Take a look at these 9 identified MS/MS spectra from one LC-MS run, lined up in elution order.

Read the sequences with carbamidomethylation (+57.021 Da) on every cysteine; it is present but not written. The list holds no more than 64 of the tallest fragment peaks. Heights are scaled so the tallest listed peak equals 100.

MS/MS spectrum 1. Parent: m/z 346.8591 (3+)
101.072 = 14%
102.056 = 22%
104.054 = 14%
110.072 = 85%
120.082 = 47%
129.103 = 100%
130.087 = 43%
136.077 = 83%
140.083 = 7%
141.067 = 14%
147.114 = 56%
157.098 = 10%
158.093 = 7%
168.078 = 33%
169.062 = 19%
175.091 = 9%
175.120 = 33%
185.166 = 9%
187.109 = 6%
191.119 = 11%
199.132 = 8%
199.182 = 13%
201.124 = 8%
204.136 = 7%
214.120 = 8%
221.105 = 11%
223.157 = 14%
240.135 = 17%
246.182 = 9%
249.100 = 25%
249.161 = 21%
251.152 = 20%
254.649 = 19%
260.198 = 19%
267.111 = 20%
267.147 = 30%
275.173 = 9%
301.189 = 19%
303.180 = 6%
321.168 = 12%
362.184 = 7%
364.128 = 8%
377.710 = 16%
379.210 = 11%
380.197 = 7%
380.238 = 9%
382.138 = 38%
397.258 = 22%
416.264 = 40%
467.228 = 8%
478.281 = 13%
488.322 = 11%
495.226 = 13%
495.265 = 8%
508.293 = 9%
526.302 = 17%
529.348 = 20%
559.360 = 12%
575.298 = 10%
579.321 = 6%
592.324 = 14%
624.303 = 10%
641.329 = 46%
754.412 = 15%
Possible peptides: {"QGVLDEHLK": "secure"}
Elemental formula: C45H75N13O15; Precursor mass error: +4.7 ppm
Matched peaks:
147.114	y(1)
260.198	y(2)
397.258	y(3)
199.132	y(3)(2+)
526.302	y(4)
641.329	y(5)
321.168	y(5)(2+)
754.412	y(6)
377.710	y(6)(2+)
129.103	y(1)-H2O
130.087	y(1)-NH3
508.293	y(4)-H2O
254.649	y(4)-H2O(2+)
168.078	b(2)-H2O
169.062	b(2)-NH3
267.147	b(3)-H2O
624.303	b(6)-H2O
101.072	a(1)
158.093	a(2)
362.184	int EHL-H2O
364.128	int DEH-H2O
380.197	int EHL
382.138	int DEH
495.226	int LDEH
102.056	immonium E
110.072	immonium H

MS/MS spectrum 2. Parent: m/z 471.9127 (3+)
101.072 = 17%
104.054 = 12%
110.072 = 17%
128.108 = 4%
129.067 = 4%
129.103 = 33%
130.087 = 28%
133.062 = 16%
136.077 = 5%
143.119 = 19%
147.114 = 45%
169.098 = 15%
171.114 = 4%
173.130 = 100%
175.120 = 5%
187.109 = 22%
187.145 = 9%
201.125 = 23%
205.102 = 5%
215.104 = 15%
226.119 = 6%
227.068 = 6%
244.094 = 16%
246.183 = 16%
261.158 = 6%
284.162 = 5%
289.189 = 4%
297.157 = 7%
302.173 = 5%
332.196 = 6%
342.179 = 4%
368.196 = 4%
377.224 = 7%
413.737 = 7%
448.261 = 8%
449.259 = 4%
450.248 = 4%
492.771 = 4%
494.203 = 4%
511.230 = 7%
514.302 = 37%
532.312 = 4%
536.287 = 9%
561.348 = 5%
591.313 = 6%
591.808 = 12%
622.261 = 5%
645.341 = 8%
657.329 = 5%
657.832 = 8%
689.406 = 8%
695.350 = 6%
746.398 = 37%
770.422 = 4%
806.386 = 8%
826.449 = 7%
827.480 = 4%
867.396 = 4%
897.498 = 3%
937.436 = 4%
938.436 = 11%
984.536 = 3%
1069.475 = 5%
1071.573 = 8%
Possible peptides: {"VDQSSAHQLAMVK": "secure"}
Elemental formula: C59H100N18O20S; Precursor mass error: +5.7 ppm
Matched peaks:
147.114	y(1)
246.183	y(2)
377.224	y(3)
448.261	y(4)
561.348	y(5)
689.406	y(6)
413.737	y(7)(2+)
897.498	y(8)
449.259	y(8)(2+)
984.536	y(9)
492.771	y(9)(2+)
1071.573	y(10)
536.287	y(10)(2+)
657.832	y(12)(2+)
215.104	b(2)
129.103	y(1)-H2O
130.087	y(1)-NH3
591.313	y(11)-H2O(2+)
591.808	y(11)-NH3(2+)
187.109	a(2)
450.248	int AHQL
101.072	immonium Q
104.054	immonium M
110.072	immonium H

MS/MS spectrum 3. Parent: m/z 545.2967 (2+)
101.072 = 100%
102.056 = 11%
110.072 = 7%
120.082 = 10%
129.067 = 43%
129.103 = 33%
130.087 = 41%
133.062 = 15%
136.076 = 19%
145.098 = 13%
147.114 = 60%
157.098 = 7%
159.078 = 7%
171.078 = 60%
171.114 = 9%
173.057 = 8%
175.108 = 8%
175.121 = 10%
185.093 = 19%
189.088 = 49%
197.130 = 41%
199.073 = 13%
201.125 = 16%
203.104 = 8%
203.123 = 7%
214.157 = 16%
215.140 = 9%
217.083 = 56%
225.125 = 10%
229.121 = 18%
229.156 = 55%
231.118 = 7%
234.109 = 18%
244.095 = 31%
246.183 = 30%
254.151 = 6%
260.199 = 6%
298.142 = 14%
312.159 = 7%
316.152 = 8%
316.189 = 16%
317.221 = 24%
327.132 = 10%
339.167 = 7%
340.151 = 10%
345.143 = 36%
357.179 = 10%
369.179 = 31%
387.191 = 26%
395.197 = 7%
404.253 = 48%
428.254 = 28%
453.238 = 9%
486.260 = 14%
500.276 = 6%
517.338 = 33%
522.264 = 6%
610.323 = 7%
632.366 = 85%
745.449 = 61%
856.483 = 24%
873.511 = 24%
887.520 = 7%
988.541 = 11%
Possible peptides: {"TDQIDLSAVK": "secure"}
Elemental formula: C46H80N12O18; Precursor mass error: +6.9 ppm
Matched peaks:
147.114	y(1)
246.183	y(2)
317.221	y(3)
404.253	y(4)
517.338	y(5)
632.366	y(6)
745.449	y(7)
873.511	y(8)
988.541	y(9)
217.083	b(2)
345.143	b(3)
129.103	y(1)-H2O
130.087	y(1)-NH3
229.156	y(2)-NH3
856.483	y(8)-NH3
428.254	y(8)-H2O(2+)
486.260	y(9)-NH3(2+)
199.073	b(2)-H2O
327.132	b(3)-H2O
189.088	a(2)
159.078	int SA
171.114	int AV
201.125	int LS
229.121	int ID
244.095	int DQ
298.142	int DLS-H2O
316.152	int DLS
357.179	int DQI
387.191	int DLSA
101.072	immonium Q

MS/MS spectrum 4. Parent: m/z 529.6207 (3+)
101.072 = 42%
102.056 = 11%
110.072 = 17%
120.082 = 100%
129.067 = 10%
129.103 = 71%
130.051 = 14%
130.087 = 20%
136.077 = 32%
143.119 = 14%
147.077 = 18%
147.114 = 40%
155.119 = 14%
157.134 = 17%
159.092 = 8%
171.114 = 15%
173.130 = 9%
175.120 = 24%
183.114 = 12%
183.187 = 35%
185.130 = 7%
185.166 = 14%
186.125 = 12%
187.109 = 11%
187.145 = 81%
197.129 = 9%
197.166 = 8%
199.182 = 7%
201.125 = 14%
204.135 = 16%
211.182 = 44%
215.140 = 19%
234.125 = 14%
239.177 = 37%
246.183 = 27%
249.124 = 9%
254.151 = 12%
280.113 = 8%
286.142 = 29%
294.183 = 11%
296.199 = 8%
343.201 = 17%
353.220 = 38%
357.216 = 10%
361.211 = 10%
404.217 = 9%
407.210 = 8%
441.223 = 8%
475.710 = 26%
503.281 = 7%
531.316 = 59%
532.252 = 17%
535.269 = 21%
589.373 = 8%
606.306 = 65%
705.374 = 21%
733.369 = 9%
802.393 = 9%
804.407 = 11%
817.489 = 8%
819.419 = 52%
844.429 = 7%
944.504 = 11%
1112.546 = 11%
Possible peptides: {"LSAAIQQAATEVAEGK": "probable"}
Elemental formula: C67H115N19O25; Precursor mass error: +5.7 ppm
Matched peaks:
147.114	y(1)
204.135	y(2)
404.217	y(4)
503.281	y(5)
733.369	y(7)
804.407	y(8)
201.125	b(2)
343.201	b(4)
129.103	y(1)-H2O
130.087	y(1)-NH3
186.125	y(2)-H2O
187.109	y(2)-NH3
183.114	b(2)-H2O
254.151	b(3)-H2O
173.130	a(2)
101.072	immonium Q
102.056	immonium E

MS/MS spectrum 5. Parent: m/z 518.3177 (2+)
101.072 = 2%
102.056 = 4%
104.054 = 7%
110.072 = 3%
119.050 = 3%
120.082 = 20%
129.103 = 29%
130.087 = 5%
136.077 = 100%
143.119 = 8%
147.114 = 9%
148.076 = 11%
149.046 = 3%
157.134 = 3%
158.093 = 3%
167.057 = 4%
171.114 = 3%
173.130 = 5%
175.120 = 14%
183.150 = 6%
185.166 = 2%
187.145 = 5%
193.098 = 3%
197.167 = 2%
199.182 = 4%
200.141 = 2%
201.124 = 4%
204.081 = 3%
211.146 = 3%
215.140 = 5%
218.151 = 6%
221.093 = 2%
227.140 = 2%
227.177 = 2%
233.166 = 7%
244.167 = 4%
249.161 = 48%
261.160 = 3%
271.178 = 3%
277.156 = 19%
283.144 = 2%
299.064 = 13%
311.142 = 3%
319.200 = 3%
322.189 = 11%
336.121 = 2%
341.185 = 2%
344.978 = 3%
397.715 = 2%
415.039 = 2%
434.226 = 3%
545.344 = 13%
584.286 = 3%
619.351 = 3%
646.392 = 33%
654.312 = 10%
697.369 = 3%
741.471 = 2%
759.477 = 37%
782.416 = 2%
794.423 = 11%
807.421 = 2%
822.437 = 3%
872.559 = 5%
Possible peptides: {"YLITGSLLR": "secure"}
Elemental formula: C48H82N12O13; Precursor mass error: +8.1 ppm
Matched peaks:
175.120	y(1)
545.344	y(5)
646.392	y(6)
759.477	y(7)
872.559	y(8)
277.156	b(2)
158.093	y(1)-NH3
271.178	y(2)-NH3
741.471	y(7)-H2O
249.161	a(2)
173.130	int SL-CO
187.145	int IT-CO
199.182	int LI-CO
201.124	int SL
215.140	int IT
227.177	int LI
136.077	immonium Y
Likely interfering peptide: KTFIEYLGYDTAK [z=3] - y(1) 147.114, y(2) 218.151, y(3) 319.200, y(4) 434.226, b(5) 619.351, y(6) 654.312, b(6) 782.416

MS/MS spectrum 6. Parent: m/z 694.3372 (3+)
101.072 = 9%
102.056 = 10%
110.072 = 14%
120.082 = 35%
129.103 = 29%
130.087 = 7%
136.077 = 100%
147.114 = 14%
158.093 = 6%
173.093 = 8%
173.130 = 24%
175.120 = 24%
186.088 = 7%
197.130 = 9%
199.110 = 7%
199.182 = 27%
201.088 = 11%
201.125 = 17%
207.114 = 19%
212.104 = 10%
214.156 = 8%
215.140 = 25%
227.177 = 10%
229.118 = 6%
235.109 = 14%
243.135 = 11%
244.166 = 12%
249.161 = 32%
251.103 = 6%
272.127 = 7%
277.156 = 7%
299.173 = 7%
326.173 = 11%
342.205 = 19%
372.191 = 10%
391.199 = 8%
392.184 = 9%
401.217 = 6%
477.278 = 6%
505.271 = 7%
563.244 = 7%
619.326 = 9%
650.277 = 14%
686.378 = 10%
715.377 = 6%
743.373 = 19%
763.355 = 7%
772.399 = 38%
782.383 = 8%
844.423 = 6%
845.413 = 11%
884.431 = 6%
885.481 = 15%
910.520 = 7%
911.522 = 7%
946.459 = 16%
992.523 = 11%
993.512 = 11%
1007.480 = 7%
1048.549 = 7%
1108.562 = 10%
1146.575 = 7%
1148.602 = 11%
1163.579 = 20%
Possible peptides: {"VQHIYNEVATYLSGDTDR": "probable"}
Elemental formula: C90H137N25O32; Precursor mass error: +1.7 ppm
Matched peaks:
175.120	y(1)
391.199	y(3)
563.244	y(5)
650.277	y(6)
763.355	y(7)
884.431	b(7)
158.093	y(1)-NH3
101.072	immonium Q
102.056	immonium E
110.072	immonium H
136.077	immonium Y

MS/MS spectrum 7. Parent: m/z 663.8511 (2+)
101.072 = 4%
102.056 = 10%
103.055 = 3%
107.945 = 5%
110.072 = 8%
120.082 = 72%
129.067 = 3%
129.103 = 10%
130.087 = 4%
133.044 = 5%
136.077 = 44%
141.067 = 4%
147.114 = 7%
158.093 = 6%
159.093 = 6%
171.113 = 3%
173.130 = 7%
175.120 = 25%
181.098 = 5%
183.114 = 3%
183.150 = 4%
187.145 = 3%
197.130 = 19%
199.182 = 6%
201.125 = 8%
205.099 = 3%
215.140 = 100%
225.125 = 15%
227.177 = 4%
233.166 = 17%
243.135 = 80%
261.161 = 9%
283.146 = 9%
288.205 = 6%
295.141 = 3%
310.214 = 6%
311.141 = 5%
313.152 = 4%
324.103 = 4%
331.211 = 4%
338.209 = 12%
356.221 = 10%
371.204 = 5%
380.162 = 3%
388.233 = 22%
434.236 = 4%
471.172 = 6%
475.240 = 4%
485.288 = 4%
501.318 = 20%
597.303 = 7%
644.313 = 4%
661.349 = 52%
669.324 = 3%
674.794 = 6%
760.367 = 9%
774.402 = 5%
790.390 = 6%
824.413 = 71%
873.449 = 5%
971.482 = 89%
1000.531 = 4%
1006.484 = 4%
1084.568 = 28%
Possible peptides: {"ELIFYCLGGVR": "secure"}
Elemental formula: C61H95N15O16S; Precursor mass error: +5.6 ppm
Matched peaks:
175.120	y(1)
331.211	y(3)
388.233	y(4)
501.318	y(5)
661.349	y(6)
824.413	y(7)
971.482	y(8)
1084.568	y(9)
243.135	b(2)
356.221	b(3)
158.093	y(1)-NH3
371.204	y(4)-NH3
225.125	b(2)-H2O
338.209	b(3)-H2O
102.056	a(1)
215.140	a(2)
171.113	int LG
199.182	int LI-CO
227.177	int LI
233.166	int IF-CO
261.161	int IF
283.146	int FY-CO
311.141	int FY
324.103	int YC
471.172	int FYC
120.082	immonium F
133.044	immonium C(cam)
136.077	immonium Y

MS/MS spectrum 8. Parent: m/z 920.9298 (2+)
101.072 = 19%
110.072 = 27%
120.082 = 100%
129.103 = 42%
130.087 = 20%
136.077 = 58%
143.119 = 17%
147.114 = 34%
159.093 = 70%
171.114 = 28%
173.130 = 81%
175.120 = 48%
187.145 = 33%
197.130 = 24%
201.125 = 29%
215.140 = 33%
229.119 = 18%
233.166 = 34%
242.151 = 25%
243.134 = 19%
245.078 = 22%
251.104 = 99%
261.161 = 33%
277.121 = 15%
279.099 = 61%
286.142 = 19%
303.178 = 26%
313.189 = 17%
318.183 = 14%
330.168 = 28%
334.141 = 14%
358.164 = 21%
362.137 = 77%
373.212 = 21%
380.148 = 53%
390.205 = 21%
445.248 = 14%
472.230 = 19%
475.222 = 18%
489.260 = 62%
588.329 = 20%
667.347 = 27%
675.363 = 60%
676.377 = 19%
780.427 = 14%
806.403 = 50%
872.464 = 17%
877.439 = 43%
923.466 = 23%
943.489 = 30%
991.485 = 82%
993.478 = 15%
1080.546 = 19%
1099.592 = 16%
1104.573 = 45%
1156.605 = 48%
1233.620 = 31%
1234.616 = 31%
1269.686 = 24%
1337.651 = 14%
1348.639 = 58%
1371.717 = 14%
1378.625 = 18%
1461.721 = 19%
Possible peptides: {"DYTLDELNAMSVWQR": "probable"}
Elemental formula: C80H121N21O27S; Precursor mass error: -0.6 ppm
Matched peaks:
175.120	y(1)
303.178	y(2)
489.260	y(3)
588.329	y(4)
675.363	y(5)
806.403	y(6)
877.439	y(7)
991.485	y(8)
1104.573	y(9)
1233.620	y(10)
1348.639	y(11)
1461.721	y(12)
279.099	b(2)
380.148	b(3)
472.230	y(3)-NH3
362.137	b(3)-H2O
475.222	b(4)-H2O
251.104	a(2)
187.145	int TL-CO
197.130	int TL-H2O
201.125	int LD-CO
215.140	int TL
229.119	int LD
243.134	int EL
245.078	int DE
330.168	int TLD
358.164	int LDE
101.072	immonium Q
136.077	immonium Y
159.093	immonium W
1234.616	y(10) 13C

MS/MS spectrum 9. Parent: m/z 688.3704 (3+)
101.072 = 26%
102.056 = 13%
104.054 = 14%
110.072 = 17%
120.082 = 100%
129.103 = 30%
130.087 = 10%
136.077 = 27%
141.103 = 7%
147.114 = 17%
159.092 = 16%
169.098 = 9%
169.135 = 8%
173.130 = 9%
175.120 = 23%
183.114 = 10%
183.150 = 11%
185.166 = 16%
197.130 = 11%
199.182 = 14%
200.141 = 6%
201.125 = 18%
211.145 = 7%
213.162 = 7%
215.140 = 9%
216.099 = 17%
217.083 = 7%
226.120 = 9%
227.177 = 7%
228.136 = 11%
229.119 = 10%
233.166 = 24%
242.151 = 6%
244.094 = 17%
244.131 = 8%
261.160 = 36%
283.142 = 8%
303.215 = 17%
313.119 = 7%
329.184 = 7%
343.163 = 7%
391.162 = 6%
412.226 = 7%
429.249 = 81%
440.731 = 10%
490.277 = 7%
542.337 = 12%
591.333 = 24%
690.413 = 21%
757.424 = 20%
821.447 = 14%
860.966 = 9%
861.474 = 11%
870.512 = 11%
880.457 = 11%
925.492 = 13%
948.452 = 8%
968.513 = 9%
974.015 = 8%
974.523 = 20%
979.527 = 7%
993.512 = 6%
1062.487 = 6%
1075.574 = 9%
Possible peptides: {"LFVENFENSLLSQIPANK": "probable"}
Elemental formula: C94H147N23O29; Precursor mass error: +7.7 ppm
Matched peaks:
147.114	y(1)
429.249	y(4)
542.337	y(5)
757.424	y(7)
870.512	y(8)
261.160	b(2)
129.103	y(1)-H2O
130.087	y(1)-NH3
244.131	y(2)-NH3
412.226	y(4)-NH3
1062.487	b(9)-H2O
233.166	a(2)
283.142	int PAN
329.184	int LSQ
343.163	int VEN
391.162	int ENF
101.072	immonium Q
102.056	immonium E
120.082	immonium F

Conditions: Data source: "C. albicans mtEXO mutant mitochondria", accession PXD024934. Source species: Candida albicans. Conditions of this sample: material: isolated mitochondria; extract: FASP trypsin digest. Proteolysis: trypsin. Fragmentation was carried out by HCD, with LTQ Orbitrap Elite as the instrument.